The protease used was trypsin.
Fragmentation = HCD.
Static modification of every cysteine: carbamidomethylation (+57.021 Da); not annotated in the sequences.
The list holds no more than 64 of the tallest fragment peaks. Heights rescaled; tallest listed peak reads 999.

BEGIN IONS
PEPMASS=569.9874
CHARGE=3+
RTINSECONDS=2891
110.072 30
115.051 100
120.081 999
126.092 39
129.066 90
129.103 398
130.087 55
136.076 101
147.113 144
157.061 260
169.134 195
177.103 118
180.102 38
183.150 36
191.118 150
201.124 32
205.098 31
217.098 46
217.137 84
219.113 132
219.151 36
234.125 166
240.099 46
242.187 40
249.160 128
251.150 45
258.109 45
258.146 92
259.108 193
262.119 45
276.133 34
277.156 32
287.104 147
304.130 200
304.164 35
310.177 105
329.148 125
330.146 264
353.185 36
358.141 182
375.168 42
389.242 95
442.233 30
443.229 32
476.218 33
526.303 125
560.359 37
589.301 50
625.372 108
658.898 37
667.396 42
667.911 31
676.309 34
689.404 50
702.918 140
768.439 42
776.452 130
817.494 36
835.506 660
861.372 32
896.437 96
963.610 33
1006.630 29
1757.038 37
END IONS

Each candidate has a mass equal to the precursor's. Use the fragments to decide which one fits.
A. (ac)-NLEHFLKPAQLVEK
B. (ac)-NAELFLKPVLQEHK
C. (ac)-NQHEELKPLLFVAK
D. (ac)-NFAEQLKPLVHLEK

D, which is (ac)-NFAEQLKPLVHLEK. How many b and y ions match? 3 for A, 3 for B, 3 for C and 12 for D.

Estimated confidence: 99%
Labelled peaks:
| m/z | ion |
|---|---|
| 120.081 | imm. F |
| 835.506 | y7 |
| 129.103 | y1-H2O |
| 157.061 | b1 |
| 304.130 | b2 |
| 358.141 | b3-NH3 |
| 191.118 | internal FA-CO |
| 287.104 | b2-NH3 |
| 147.113 | y1 |
| 702.918 | y12++ |
| 219.113 | internal FA |
| 776.452 | y13++ |
| 329.148 | internal AEQ |
| 526.303 | y4 |
| 625.372 | y5 |
| 389.242 | y3 |
| 258.146 | y2-H2O |
| 129.066 | a1 |
| 130.087 | y1-NH3 |
| 689.404 | internal PLVHLE |
| 240.099 | internal EQ-H2O |
| 251.150 | internal HL |
| 258.109 | internal EQ |
| 375.168 | b3 |
| 667.396 | y11++ |
| 242.187 | internal LK |
| 560.359 | internal PLVHL |
| 817.494 | y7-H2O |
| 276.133 | a2 |
| 963.610 | y8 |
| 476.218 | internal FAEQ |
| 110.072 | imm. H |
| 442.233 | internal AEQL |